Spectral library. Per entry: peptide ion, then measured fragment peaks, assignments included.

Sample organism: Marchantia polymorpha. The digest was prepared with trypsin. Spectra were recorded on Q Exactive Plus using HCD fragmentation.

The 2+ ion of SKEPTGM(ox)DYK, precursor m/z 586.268
101.071 = 5
102.055 = 5 = Imm-E
104.071 = 9
105.066 = 8
110.071 = 6
118.429 = 5
122.081 = 12
129.093 = 5
129.102 = 100 = y1-18
139.072 = 6
147.113 = 15 = y1
175.119 = 17
195.112 = 9
198.124 = 8 = b2-18
199.107 = 8 = b2-17
216.097 = 9
216.134 = 49 = b2
244.166 = 5
257.113 = 5
286.141 = 14
287.138 = 5
310.142 = 5
310.175 = 21 = y2
327.166 = 20 = b3-18
345.176 = 42 = b3
518.190 = 10 = internal PTGM(ox)D
542.745 = 5
554.268 = 6 = parent-64^2+
568.301 = 10
569.346 = 7
577.245 = 6
730.306 = 7 = y6
763.359 = 34 = y7-64
798.361 = 6 = b8-64
827.358 = 69 = y7
874.383 = 10
892.399 = 9 = y8-64
938.386 = 12 = y8-18
956.397 = 21 = y8
957.436 = 9
Confidence: 0.99